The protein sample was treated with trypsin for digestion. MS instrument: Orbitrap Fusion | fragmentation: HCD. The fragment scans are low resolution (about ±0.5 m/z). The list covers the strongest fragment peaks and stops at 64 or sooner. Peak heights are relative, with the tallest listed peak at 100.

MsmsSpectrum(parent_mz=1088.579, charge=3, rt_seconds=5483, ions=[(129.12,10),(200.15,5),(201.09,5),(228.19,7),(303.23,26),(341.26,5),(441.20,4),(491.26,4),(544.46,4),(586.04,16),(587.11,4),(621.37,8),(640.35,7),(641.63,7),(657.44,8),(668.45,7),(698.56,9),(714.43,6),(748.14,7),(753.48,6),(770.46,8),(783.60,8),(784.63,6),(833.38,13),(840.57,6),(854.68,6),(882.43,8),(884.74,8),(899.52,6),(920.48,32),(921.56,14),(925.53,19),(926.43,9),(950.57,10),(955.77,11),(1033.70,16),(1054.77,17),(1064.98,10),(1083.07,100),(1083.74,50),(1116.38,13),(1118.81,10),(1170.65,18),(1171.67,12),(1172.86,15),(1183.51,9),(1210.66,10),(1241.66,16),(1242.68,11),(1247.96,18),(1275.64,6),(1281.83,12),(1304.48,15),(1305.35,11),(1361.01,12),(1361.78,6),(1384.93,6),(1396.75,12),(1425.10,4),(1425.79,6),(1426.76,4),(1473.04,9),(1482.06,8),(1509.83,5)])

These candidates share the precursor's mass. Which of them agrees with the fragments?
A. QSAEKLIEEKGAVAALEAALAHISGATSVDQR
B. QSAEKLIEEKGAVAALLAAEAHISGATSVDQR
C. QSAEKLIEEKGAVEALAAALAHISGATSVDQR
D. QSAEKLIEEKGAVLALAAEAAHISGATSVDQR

Choice C (QSAEKLIEEKGAVEALAAALAHISGATSVDQR).

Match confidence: 0.99
Annotation:
* 303.23 = y2
* 544.46 = b5
* 586.04 = y11(2+)
* 621.37 = y12(2+)
* 640.35 = b6-NH3
* 657.44 = b6
* 753.48 = b7-NH3
* 770.46 = b7
* 833.38 = y8
* 882.43 = b8-NH3
* 884.74 = b17(2+)
* 899.52 = b8
* 920.48 = y9
* 921.56 = y9 isotope
* 950.57 = y28(3+)
* 955.77 = b19(2+)
* 1033.70 = y10
* 1054.77 = y22(2+)
* 1116.38 = b22(2+)
* 1118.81 = y23(2+)
* 1170.65 = y11
* 1171.67 = y11 isotope
* 1172.86 = b23(2+)
* 1183.51 = y24(2+)
* 1241.66 = y12
* 1242.68 = y12 isotope
* 1247.96 = y25(2+)
* 1304.48 = y26(2+)
* 1361.01 = y27(2+)
* 1425.10 = y28(2+)
* 1425.79 = y14
* 1426.76 = y14 isotope